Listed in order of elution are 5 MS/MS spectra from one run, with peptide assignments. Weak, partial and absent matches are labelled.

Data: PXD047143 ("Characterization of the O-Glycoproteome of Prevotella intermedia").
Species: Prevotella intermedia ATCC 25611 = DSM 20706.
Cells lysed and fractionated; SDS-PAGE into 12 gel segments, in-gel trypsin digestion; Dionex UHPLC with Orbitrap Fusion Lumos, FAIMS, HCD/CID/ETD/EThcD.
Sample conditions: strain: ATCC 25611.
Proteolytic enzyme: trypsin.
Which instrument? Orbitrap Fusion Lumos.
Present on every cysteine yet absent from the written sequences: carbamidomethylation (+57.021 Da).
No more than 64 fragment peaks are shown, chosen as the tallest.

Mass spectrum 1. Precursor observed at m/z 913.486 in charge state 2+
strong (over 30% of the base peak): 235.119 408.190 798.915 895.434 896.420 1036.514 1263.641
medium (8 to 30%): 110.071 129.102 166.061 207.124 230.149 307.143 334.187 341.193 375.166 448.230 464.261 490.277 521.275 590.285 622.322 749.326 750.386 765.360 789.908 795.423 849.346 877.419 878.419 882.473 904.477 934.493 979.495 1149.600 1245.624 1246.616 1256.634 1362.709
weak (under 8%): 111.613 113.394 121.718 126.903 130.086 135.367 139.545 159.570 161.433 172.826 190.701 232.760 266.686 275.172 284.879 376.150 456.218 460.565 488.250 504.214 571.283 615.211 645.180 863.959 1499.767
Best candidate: TKPHVNIGTIGH(+15.99)VDHGK (tentative)
Peak identities: 341.193 y3, 456.218 y4, 765.360 y7, 979.495 y9, 1036.514 y10, 1149.600 y11, 1263.641 y12, 1362.709 y13, 1499.767 y14, 750.386 y14^2, 798.915 y15^2, 230.149 b2, 464.261 b4, 129.102 y1-18, 130.086 y1-17, 1245.624 y12-18, 1246.616 y12-17, 789.908 y15-18^2, 904.477 precursor-18^2, 334.187 PHV internal, 448.230 PHVN internal, 110.071 imm H

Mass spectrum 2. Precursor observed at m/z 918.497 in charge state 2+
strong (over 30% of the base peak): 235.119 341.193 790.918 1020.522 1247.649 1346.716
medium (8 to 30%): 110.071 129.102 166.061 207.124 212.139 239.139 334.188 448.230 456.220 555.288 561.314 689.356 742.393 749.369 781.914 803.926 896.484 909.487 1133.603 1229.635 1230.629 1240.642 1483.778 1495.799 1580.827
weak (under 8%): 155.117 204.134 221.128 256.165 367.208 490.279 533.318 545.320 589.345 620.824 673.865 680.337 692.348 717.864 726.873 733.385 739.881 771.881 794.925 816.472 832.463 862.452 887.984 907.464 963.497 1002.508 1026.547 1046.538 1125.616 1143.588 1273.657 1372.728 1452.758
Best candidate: (+26.02)-TKPHVNIGTIGHVDHGK (leaning)
Peak identities: 204.134 y2, 341.193 y3, 456.220 y4, 555.288 y5, 692.348 y6, 749.369 y7, 862.452 y8, 963.497 y9, 1020.522 y10, 1133.603 y11, 1247.649 y12, 1346.716 y13, 673.865 y13^2, 1483.778 y14, 742.393 y14^2, 1580.827 y15, 790.918 y15^2, 256.165 b2, 490.279 b4, 589.345 b5, 816.472 b7, 1495.799 b14, 129.102 y1-18, 1002.508 y10-18, 1229.635 y12-18, 1230.629 y12-17, 733.385 y14-18^2, 781.914 y15-18^2, 239.139 b2-17, 909.487 precursor-18^2, 207.124 PH-28 internal, 235.119 PH internal, 334.188 PHV internal, 448.230 PHVN internal, 561.314 PHVNI internal, 110.071 imm H

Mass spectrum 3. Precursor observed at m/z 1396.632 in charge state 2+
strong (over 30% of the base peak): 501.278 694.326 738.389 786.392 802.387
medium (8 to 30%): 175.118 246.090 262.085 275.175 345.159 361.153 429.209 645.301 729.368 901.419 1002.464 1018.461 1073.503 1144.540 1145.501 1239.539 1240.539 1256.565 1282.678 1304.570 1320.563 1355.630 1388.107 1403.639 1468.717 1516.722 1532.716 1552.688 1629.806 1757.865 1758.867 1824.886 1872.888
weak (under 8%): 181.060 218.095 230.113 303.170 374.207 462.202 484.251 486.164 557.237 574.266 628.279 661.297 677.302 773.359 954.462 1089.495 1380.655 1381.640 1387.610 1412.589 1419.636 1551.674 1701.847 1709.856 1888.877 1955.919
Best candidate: NMVTGAAQM(+15.99)DGAILVCAATDGPMPQTR (fairly confident)
Modifications: oxidation on M9
Peak identities: 175.118 y1, 501.278 y4, 729.368 y6, 786.392 y7, 901.419 y8, 1002.464 y9, 1073.503 y10, 1144.540 y11, 1304.570 y12, 1403.639 y13, 1516.722 y14, 1629.806 y15, 1757.865 y17, 1872.888 y18, 246.090 b2, 345.159 b3, 574.266 b6, 645.301 b7, 773.359 b8, 484.251 y4-17, 1955.919 y19-64, 557.237 b6-17, 628.279 b7-17, 218.095 a2, 230.113 QT internal, 1758.867 y17+i

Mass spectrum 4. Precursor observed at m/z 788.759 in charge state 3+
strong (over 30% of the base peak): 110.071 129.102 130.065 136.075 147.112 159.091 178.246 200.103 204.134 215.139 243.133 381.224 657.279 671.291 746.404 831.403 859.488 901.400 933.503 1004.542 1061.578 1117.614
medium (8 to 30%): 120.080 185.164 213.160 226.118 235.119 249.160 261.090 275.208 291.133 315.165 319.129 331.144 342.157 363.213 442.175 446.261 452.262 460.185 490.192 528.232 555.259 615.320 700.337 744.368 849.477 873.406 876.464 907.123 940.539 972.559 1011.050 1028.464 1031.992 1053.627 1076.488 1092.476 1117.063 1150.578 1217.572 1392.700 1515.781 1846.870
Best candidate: IETGVIHVGDEVE(+14.02)LLGLGEDKK (doubtful)
Peak identities: 147.112 y1, 275.208 y2, 746.404 y7, 859.488 y8, 972.559 y9, 1515.781 y14, 876.464 y16^2, 1011.050 y19^2, 1061.578 y20^2, 243.133 b2, 849.477 b8, 1150.578 b11, 1392.700 b13, 129.102 y1-18, 215.139 a2, 110.071 imm H

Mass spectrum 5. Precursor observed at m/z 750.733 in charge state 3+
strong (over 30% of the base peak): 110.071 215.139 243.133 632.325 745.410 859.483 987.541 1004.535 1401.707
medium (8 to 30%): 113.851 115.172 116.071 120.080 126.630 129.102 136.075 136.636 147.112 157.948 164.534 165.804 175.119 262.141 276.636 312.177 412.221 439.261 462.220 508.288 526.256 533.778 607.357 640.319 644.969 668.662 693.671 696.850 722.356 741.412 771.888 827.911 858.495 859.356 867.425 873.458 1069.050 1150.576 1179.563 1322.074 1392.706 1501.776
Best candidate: not identified